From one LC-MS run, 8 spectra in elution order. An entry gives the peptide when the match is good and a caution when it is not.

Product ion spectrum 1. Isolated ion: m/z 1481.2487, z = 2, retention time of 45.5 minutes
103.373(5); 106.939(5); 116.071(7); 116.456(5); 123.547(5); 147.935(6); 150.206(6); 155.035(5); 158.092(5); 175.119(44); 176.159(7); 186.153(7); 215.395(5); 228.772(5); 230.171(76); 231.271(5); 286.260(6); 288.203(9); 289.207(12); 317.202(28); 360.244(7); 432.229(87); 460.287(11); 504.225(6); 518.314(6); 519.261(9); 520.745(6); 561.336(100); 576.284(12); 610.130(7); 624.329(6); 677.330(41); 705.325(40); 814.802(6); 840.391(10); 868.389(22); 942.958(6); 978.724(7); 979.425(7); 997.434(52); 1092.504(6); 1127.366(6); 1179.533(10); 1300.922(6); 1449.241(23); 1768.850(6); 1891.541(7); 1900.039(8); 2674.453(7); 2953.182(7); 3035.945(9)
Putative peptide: (+229.16)-SDSGEYELSVQIENM(+15.99)K(+229.16)DTATIR at M+1
ID confidence: 75%
Not ruled out: (+229.16)-SDSGEYELSVQIEN(+0.98)M(+15.99)K(+229.16)DTATIR, probability 15%; (+229.16)-SDSGEYELSVQ(+0.98)IENM(+15.99)K(+229.16)DTATIR, probability 10%
The 1 Da shift has two readings: isotope or deamidation.
Annotation, assuming the first:
m/z 175.119: y_1
m/z 288.203: y_2
m/z 460.287: y_4
m/z 561.336: y_5
m/z 317.202: b_1
m/z 432.229: b_2
m/z 519.261: b_3
m/z 576.284: b_4
m/z 705.325: b_5
m/z 868.389: b_6
m/z 997.434: b_7
m/z 158.092: y_1-17
m/z 979.425: b_7-18
m/z 1092.504: b_8-18
m/z 1179.533: b_9-18
m/z 289.207: a_1
m/z 677.330: a_5
m/z 840.391: a_6
m/z 230.171: intact tag

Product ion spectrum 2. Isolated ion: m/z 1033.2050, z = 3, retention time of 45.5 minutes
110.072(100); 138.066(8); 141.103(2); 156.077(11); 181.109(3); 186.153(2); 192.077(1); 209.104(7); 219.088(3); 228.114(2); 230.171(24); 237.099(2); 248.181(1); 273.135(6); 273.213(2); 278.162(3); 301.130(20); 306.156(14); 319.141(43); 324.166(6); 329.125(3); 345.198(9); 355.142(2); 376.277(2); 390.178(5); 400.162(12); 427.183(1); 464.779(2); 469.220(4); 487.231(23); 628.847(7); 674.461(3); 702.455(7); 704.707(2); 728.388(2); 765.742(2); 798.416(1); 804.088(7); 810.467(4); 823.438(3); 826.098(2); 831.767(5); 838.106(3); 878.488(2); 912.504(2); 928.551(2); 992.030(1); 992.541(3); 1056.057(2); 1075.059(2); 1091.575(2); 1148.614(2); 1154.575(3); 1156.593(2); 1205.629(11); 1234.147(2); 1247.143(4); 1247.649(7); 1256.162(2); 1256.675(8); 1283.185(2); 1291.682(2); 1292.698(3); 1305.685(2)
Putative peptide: (+229.16)-DK(+229.16)PENVDITREPEEALDTVPAHY at M+1
ID confidence: 99%
Not ruled out: nothing close
Annotation:
m/z 319.141: y_2
m/z 390.178: y_3
m/z 487.231: y_4
m/z 345.198: b_1
m/z 702.455: b_2
m/z 928.551: b_4
m/z 464.779: b_4^2
m/z 628.847: b_7^2
m/z 878.488: b_11^2
m/z 1056.057: b_14^2
m/z 1091.575: b_15^2
m/z 1205.629: b_17^2
m/z 1256.162: b_18^2
m/z 1305.685: b_19^2
m/z 301.130: y_2-18
m/z 469.220: y_4-18
m/z 1247.143: b_18-18^2
m/z 1247.649: b_18-17^2
m/z 674.461: a_2
m/z 181.109: internal-AH-28
m/z 209.104: internal-AH
m/z 306.156: internal-PAH
m/z 427.183: internal-PEEA
m/z 110.072: H immonium
m/z 230.171: intact tag

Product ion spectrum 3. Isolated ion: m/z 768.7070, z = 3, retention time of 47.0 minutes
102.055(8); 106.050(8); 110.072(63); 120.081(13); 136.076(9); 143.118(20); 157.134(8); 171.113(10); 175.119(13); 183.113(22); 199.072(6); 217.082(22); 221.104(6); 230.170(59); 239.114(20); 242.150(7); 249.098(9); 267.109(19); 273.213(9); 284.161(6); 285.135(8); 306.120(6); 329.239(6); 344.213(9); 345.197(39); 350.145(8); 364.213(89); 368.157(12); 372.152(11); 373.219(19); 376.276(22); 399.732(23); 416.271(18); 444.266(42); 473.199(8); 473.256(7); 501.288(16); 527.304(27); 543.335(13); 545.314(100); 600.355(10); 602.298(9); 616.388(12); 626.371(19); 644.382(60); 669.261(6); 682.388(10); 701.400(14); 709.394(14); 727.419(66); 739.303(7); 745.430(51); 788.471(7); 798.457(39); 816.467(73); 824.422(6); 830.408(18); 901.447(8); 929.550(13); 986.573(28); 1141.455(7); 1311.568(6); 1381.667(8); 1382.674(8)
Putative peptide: (+229.16)-DVTVTAIGIGDM(+15.99)FHETHES
ID confidence: 99%
Not ruled out: nothing close
Annotation:
m/z 106.050: y_1
m/z 372.152: y_3
m/z 473.199: y_4
m/z 739.303: y_6
m/z 345.197: b_1
m/z 444.266: b_2
m/z 545.314: b_3
m/z 644.382: b_4
m/z 745.430: b_5
m/z 816.467: b_6
m/z 929.550: b_7
m/z 986.573: b_8
m/z 217.082: y_2-18
m/z 1141.455: y_10-64
m/z 1311.568: y_12-64
m/z 527.304: b_3-18
m/z 626.371: b_4-18
m/z 727.419: b_5-18
m/z 798.457: b_6-18
m/z 416.271: a_2
m/z 616.388: a_4
m/z 788.471: a_6
m/z 143.118: internal-IG-28
m/z 171.113: internal-IG
m/z 221.104: internal-TH-18
m/z 239.114: internal-TH
m/z 242.150: internal-AIG
m/z 249.098: internal-HE-18
m/z 267.109: internal-HE
m/z 285.135: internal-FH
m/z 350.145: internal-HET-18
m/z 368.157: internal-HET
m/z 102.055: E immonium
m/z 110.072: H immonium
m/z 120.081: F immonium
m/z 230.170: intact tag

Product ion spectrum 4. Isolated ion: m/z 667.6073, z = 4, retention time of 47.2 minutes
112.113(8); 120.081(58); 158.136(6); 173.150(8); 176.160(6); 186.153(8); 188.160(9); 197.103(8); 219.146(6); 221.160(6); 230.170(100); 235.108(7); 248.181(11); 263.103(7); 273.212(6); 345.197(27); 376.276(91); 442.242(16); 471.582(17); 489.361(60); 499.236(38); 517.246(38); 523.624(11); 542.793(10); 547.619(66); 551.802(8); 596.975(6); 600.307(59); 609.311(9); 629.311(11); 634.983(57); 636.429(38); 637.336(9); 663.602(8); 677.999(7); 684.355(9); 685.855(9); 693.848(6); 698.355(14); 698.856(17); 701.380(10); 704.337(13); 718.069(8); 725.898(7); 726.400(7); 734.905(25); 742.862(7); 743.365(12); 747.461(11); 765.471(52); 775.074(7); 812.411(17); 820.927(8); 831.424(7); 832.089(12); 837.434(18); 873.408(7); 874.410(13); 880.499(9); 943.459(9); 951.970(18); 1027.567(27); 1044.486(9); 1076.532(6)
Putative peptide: (+229.16)-DGD(-18.01)K(+229.16)NNDGRIDFDEFLK(+229.16)
ID confidence: 50%
Not ruled out: (+229.16)-DGDK(+229.16)NND(-18.01)GRIDFDEFLK(+229.16), probability 30%; other, probability 20%
The site of the modification is ambiguous.
Annotation, assuming the first:
m/z 376.276: y_1
m/z 489.361: y_2
m/z 636.429: y_3
m/z 765.471: y_4
m/z 880.499: y_5
m/z 1027.567: y_6
m/z 734.905: y_10^2
m/z 775.074: y_16^3
m/z 345.197: b_1
m/z 499.236: b_3
m/z 542.793: b_6^2
m/z 600.307: b_7^2
m/z 471.582: b_9^3
m/z 820.927: b_11^2
m/z 547.619: b_11^3
m/z 951.970: b_13^2
m/z 634.983: b_13^3
m/z 677.999: b_14^3
m/z 747.461: y_4-18
m/z 725.898: y_10-18^2
m/z 698.355: b_9-17^2
m/z 812.411: b_11-17^2
m/z 943.459: b_13-17^2
m/z 235.108: internal-DF-28
m/z 263.103: internal-DF
m/z 442.242: internal-DGRI
m/z 701.380: internal-K(+229.16)NND
m/z 120.081: F immonium
m/z 230.170: intact tag
m/z 698.856: b_9-17^2 13C
m/z 726.400: y_10-18^2 13C

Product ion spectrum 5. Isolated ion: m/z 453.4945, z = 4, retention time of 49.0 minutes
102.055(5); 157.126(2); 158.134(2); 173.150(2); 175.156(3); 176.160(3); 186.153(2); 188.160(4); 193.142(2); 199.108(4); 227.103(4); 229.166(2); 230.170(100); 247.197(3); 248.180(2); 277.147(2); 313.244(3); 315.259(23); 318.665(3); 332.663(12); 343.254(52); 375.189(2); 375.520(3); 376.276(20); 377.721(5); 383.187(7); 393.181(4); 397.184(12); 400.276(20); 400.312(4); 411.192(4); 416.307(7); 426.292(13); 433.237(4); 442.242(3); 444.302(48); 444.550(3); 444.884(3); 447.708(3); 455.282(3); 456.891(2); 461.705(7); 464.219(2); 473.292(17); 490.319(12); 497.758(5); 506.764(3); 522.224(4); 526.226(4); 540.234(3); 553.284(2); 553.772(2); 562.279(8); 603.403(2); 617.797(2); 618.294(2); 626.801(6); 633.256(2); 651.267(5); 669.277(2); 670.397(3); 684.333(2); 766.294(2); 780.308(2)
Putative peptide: (+229.16)-LTPEEEEILNK(+229.16) plus a calcium ion in place of two protons (+37.947 Da), site not determined
ID confidence: 90%
Not ruled out: nothing close
Annotation:
m/z 376.276: y_1
m/z 490.319: y_2
m/z 603.403: y_3
m/z 442.242: y_5^2
m/z 506.764: y_6^2
m/z 684.333: y_9^2
m/z 343.254: b_1
m/z 444.302: b_2
m/z 670.397: b_4
m/z 473.292: y_2-17
m/z 433.237: y_5-18^2
m/z 497.758: y_6-18^2
m/z 562.279: y_7-18^2
m/z 626.801: y_8-18^2
m/z 426.292: b_2-18
m/z 315.259: a_1
m/z 416.307: a_2
m/z 199.108: internal-TP
m/z 227.103: internal-PE
m/z 102.055: E immonium
m/z 230.170: intact tag

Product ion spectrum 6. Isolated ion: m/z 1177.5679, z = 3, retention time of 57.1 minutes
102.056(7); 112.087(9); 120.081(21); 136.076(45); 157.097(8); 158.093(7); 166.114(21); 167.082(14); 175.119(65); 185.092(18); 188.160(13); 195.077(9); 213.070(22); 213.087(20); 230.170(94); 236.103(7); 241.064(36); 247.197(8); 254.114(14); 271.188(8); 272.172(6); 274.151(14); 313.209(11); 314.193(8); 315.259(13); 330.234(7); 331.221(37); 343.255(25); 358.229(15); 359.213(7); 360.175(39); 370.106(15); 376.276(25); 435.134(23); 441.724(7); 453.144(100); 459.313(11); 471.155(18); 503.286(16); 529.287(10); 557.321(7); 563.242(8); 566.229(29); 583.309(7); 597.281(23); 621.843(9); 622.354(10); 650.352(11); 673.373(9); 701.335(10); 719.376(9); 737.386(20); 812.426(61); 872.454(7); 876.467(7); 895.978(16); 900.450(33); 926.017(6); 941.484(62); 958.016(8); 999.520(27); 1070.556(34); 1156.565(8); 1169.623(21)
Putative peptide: (+229.16)-IC(+57.02)FSYVAVPSSYSPSVALDYM(+15.99)LDGDTDRR at M+1
ID confidence: 75%
Not ruled out: (+229.16)-IC(+57.02)FSYVAVP(+15.99)SSYSPSVALDYMLDGDTDRR at M+1, probability 5%; (+229.16)-IC(+57.02)FSYVAVPSSYSP(+15.99)SVALDYMLDGDTDRR at M+1, probability 5%
The site of the modification is ambiguous.
Annotation, assuming the first:
m/z 175.119: y_1
m/z 331.221: y_2
m/z 166.114: y_2^2
m/z 274.151: y_4^2
m/z 360.175: y_6^2
m/z 343.255: b_1
m/z 503.286: b_2
m/z 650.352: b_3
m/z 737.386: b_4
m/z 900.450: b_5
m/z 999.520: b_6
m/z 1070.556: b_7
m/z 1169.623: b_8
m/z 158.093: y_1-17
m/z 313.209: y_2-18
m/z 314.193: y_2-17
m/z 529.287: y_4-18
m/z 701.335: y_6-18
m/z 719.376: b_4-18
m/z 315.259: a_1
m/z 622.354: a_3
m/z 872.454: a_5
m/z 583.309: internal-PSVALD
m/z 112.087: R-17 immonium
m/z 120.081: F immonium
m/z 136.076: Y immonium
m/z 230.170: intact tag

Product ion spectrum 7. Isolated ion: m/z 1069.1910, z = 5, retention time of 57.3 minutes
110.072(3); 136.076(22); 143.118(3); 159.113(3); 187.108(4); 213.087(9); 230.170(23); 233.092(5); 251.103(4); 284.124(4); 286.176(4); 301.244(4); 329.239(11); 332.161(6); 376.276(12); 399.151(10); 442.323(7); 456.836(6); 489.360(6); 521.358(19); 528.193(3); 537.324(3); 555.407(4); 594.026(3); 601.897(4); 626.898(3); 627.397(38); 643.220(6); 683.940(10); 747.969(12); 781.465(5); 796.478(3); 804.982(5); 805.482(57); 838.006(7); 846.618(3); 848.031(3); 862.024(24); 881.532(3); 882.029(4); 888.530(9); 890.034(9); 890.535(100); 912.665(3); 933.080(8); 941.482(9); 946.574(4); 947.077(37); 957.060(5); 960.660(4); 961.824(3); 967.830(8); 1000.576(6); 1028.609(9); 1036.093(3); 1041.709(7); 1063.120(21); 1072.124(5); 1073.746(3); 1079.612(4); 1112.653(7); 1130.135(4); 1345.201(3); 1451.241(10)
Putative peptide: (+229.16)-VILK(+229.16)EPDLQDLGIYSVVVPDADEDTSASHTLTEEELNK(+229.16)LK(+229.16) at M+1
ID confidence: 99%
Not ruled out: nothing close
Annotation:
m/z 376.276: y_1
m/z 489.360: y_2
m/z 846.618: y_3
m/z 960.660: y_4
m/z 1073.746: y_5
m/z 601.897: y_6^2
m/z 781.465: y_9^2
m/z 838.006: y_10^2
m/z 888.530: y_11^2
m/z 957.060: y_12^2
m/z 1000.576: y_13^2
m/z 1036.093: y_14^2
m/z 1079.612: y_15^2
m/z 1130.135: y_16^2
m/z 1345.201: y_20^2
m/z 1451.241: y_22^2
m/z 967.830: y_22^3
m/z 329.239: b_1
m/z 442.323: b_2
m/z 555.407: b_3
m/z 912.665: b_4
m/z 456.836: b_4^2
m/z 1041.709: b_5
m/z 521.358: b_5^2
m/z 627.397: b_7^2
m/z 683.940: b_8^2
m/z 747.969: b_9^2
m/z 805.482: b_10^2
m/z 862.024: b_11^2
m/z 890.535: b_12^2
m/z 947.077: b_13^2
m/z 1028.609: b_14^2
m/z 1072.124: b_15^2
m/z 796.478: b_10-18^2
m/z 881.532: b_12-18^2
m/z 882.029: b_12-17^2
m/z 1063.120: b_15-18^2
m/z 1112.653: b_16-18^2
m/z 301.244: a_1
m/z 159.113: internal-SV-28
m/z 187.108: internal-SV
m/z 213.087: internal-PD
m/z 233.092: internal-YS-18
m/z 251.103: internal-YS
m/z 284.124: internal-PDA
m/z 286.176: internal-SVV
m/z 399.151: internal-PDAD
m/z 528.193: internal-PDADE
m/z 643.220: internal-PDADED
m/z 110.072: H immonium
m/z 136.076: Y immonium
m/z 230.170: intact tag

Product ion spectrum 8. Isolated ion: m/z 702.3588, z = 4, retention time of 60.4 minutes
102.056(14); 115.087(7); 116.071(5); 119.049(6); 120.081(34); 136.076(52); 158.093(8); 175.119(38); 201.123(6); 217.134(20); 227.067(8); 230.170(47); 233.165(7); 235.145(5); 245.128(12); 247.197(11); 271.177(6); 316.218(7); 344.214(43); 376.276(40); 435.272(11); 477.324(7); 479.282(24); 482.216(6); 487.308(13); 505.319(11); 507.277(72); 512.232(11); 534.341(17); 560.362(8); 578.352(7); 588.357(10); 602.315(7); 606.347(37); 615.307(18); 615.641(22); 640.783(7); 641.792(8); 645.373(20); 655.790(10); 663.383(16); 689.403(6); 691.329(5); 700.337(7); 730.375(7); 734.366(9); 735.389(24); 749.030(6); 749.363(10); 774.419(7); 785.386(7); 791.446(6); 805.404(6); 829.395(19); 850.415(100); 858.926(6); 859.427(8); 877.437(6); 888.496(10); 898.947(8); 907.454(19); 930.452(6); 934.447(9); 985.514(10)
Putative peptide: no peptide assigned

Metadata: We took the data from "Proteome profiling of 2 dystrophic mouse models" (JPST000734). Source organism: Mus musculus. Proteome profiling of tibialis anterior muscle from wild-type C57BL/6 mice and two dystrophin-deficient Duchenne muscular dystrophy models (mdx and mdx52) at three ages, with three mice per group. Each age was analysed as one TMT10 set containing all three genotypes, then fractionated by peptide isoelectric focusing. Muscle cryosections lysed in SDS, filter-aided digestion with trypsin, TMT10plex labelling, IPG-IEF pH 3.7-4.9 peptide fractionation; nanoLC C18 with DMSO/formic acid gradient, Q Exactive data-dependent top-5 HCD. The sample: strain: C57BL/6 background; material: tibialis anterior muscle; health: mixed: healthy and Duchenne muscular dystrophy models; multiplexed genotypes: wild type, mdx, mdx52 (3 mice each); fraction: IEF fraction 25. Digestion protease: trypsin. How were the spectra acquired? On Q Exactive, using HCD.